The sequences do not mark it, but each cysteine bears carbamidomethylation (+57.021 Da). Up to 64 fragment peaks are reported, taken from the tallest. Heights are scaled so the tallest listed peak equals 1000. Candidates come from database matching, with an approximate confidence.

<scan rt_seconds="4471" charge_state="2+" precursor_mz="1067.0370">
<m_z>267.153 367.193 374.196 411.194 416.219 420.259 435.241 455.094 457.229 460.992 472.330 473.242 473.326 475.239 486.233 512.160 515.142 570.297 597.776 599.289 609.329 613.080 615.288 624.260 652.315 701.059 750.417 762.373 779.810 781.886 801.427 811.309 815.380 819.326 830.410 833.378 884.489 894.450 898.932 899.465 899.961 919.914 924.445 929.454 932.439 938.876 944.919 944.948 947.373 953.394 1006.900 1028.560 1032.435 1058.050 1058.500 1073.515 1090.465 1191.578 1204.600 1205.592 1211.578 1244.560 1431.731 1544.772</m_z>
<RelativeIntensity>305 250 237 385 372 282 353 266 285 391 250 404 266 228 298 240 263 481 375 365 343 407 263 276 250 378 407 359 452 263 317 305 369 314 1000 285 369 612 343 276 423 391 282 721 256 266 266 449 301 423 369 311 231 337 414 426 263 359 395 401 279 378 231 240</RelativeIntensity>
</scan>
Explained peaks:
* 830.410 = y16^2+
* 570.297 = b5
* 473.242 = b4
* 1204.600 = y11
* 815.380 = b8
* 781.886 = y15^2+
* 472.330 = y4
* 1544.772 = y15-18
* 1431.731 = y14
Assignment: MLLDPMGGIVMTNDGN[Deamidated]AILR via the M+1 peak, probability 20%; MLLDPMGGIVMTN[Deamidated]DGNAILR via the M+1 peak, probability 5%

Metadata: Protein digestion was performed with trypsin. MS used: Q Exactive.